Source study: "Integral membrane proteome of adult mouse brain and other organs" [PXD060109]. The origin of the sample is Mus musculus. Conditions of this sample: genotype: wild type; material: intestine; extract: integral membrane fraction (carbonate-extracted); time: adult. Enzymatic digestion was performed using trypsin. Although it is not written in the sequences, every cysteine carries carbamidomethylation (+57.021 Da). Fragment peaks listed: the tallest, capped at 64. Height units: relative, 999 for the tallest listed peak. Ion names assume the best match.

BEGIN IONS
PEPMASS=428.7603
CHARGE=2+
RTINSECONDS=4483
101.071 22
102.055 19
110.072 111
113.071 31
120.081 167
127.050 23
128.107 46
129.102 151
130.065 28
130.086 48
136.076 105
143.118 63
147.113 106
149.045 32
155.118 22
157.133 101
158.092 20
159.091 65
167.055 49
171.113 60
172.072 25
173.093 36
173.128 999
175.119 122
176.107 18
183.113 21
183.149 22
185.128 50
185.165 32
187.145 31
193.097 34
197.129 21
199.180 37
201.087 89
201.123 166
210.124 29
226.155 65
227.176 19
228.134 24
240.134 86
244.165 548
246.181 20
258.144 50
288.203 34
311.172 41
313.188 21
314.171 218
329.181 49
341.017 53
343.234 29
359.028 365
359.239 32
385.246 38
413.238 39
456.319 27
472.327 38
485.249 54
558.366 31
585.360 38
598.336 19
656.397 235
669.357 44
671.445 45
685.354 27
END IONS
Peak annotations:
  147.113 y1
  244.165 y2
  343.234 y3
  456.319 y4
  585.360 y5
  656.397 y6
  385.246 y7++
  201.123 b2
  129.102 y1-H2O
  130.086 y1-NH3
  226.155 y2-H2O
  183.113 b2-H2O
  173.128 a2
  157.133 internal IA-CO
  173.093 internal AE-CO
  185.128 internal IA
  197.129 internal VP
  201.087 internal AE
  314.171 internal IAE
  413.238 internal AELV
  102.055 imm E
Hits:
1) SIAELVPK [99%]
Modifications: none
Elemental formula: C39H69N9O12
Monoisotopic mass: 855.5066 Da
Precursor error: -0.6 ppm
Matched intensity: 57%
Backbone bonds with an ion: 7 of 7
Species: Mus musculus
Precursor neutral mass: 855.506 Da
Order not fixed by the main ion series: none